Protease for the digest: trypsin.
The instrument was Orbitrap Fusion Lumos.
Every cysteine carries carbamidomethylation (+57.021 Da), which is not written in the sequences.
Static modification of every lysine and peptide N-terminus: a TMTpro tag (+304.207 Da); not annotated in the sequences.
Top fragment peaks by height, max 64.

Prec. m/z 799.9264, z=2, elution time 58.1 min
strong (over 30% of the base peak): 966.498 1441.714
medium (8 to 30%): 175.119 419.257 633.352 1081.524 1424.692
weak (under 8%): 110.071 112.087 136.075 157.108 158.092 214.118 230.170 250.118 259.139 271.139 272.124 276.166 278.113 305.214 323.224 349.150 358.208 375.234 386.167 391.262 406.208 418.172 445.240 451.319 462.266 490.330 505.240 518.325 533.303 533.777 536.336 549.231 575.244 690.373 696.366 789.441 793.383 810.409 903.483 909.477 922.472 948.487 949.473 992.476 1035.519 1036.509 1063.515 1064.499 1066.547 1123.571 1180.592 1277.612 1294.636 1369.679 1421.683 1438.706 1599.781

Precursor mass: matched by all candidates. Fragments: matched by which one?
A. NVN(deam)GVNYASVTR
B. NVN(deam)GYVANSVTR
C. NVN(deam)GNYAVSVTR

A fits best. Per candidate, the matched b and y ions number 18 for A, 12 for B and 12 for C.

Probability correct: 99%
Marked peaks:
* 966.498 = y9
* 1081.524 = y10
* 175.119 = y1
* 419.257 = b1
* 633.352 = b3
* 690.373 = b4
* 903.483 = b6
* 136.075 = immonium Y
* 948.487 = y9-H2O
* 259.139 = y2-NH3
* 305.214 = cleaved tag
* 518.325 = b2
* 1064.499 = y10-NH3
* 278.113 = int NY
* 789.441 = b5
* 949.473 = y9-NH3
* 696.366 = y6
* 1063.515 = y10-H2O
* 271.139 = int GVN
* 793.383 = y7-NH3
* 1180.592 = y11
* 490.330 = a2
* 462.266 = y4
* 158.092 = y1-NH3
* 349.150 = int NYA
* 250.118 = int NY-CO
* 391.262 = a1
* 533.303 = y5
* 810.409 = y7
* 386.167 = int N(deam)GVN
* 375.234 = y3
* 276.166 = y2
* 214.118 = int VN
* 445.240 = y4-NH3
* 909.477 = y8
* 358.208 = y3-NH3
* 112.087 = immonium R-NH3
* 157.108 = y1-H2O
* 272.124 = int VN(deam)G
* 1066.547 = b7